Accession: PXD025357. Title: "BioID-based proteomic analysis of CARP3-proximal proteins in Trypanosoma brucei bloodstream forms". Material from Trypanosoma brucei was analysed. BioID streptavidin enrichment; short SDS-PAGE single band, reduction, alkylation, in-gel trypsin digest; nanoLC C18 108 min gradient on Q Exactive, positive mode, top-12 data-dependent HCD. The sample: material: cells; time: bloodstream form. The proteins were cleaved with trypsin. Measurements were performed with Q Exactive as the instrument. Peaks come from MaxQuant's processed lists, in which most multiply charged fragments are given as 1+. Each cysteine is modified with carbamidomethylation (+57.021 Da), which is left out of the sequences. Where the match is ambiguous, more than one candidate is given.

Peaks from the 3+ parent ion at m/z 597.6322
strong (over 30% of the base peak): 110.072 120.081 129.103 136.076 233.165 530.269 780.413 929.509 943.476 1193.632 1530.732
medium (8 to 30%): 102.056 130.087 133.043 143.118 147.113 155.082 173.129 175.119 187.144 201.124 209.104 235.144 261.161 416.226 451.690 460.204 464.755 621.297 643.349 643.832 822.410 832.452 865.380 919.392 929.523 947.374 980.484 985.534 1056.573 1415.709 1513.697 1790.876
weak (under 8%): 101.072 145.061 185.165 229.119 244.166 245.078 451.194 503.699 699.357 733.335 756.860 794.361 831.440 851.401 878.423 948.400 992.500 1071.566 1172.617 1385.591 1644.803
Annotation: 175.119 -> y1, 416.226 -> y4, 530.269 -> y5, 643.349 -> y6, 780.413 -> y7, 943.476 -> y8, 1071.566 -> y9, 1172.617 -> y10, 643.832 -> y11^2, 1415.709 -> y12, 1530.732 -> y13, 822.410 -> y14^2, 261.161 -> b2, 699.357 -> y12-18^2, 1513.697 -> y13-17, 756.860 -> y13-18^2, 233.165 -> a2, 1790.876 -> precursor, 145.061 -> int SG, 201.124 -> int LD-28, 229.119 -> int LD, 245.078 -> int DE, 102.056 -> imm. E, 110.072 -> imm. H, 120.081 -> imm. F, 136.076 -> imm. Y
Ranked matches:
- FLDENTKYHLNPSGR - very strong, 99%
PTMs: none
Molecular formula: C79H119N23O25
Calculated mass: 1789.8747 Da
Precursor error: +0.0 ppm
Matched intensity: 57%
Bonds covered: 12 of 14
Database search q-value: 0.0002
Measured neutral mass: 1789.875 Da